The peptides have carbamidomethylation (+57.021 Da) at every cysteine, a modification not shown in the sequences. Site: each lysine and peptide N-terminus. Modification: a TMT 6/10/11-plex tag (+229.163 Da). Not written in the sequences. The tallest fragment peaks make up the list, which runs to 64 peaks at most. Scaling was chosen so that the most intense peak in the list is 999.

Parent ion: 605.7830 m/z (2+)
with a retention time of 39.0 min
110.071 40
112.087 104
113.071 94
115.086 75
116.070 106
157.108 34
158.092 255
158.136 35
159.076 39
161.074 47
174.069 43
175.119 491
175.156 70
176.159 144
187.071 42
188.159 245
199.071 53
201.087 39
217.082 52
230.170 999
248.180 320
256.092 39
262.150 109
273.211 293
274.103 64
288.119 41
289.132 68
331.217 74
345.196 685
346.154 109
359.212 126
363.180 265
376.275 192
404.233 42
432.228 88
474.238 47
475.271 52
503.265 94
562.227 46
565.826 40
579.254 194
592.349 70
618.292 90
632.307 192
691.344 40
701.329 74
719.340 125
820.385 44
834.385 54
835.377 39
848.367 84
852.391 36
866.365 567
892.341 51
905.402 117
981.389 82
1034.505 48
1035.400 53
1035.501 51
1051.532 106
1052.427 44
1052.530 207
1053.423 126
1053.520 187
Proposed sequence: N(+0.98)SAESEGMR, almost certain, 99%
Mods: deamidation on N1; Elemental formula: C44[13C]4H80N13[15N]O20S; Bonds covered: 8 of 8; Source protein: Xaa-Pro aminopeptidase 1 (XPNPEP1, Q9NQW7); Protein positions: 323-331; Observed mass: 1209.551 Da; Stretches of unproven order: none
Identified fragments: 112.087 (imm. R-NH3), 157.108 (y1-H2O), 158.092 (y1-NH3), 159.076 (int. SA), 175.119 (y1), 187.071 (int. EG), 199.071 (int. ES-H2O), 201.087 (int. AE), 217.082 (int. ES), 230.170 (whole tag), 256.092 (int. SEG-H2O), 274.103 (int. SEG), 288.119 (int. SAE), 289.132 (y2-NH3), 345.196 (b1), 346.154 (y3-NH3), 363.180 (y3), 404.233 (a2), 432.228 (b2), 475.271 (a3), 503.265 (b3), 562.227 (y5-NH3), 579.254 (y5), 632.307 (b4), 691.344 (a5), 701.329 (b5-H2O), 719.340 (b5), 866.365 (y8), 905.402 (b7)

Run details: The sample comes from Homo sapiens. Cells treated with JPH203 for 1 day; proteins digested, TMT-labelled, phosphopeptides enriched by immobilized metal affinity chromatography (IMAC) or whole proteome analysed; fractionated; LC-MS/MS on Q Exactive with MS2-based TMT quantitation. Conditions of this sample: strain: KKU-213; material: biliary tract cancer cells; extract: whole proteome. The enzyme used for digestion was trypsin. MS instrument: Q Exactive.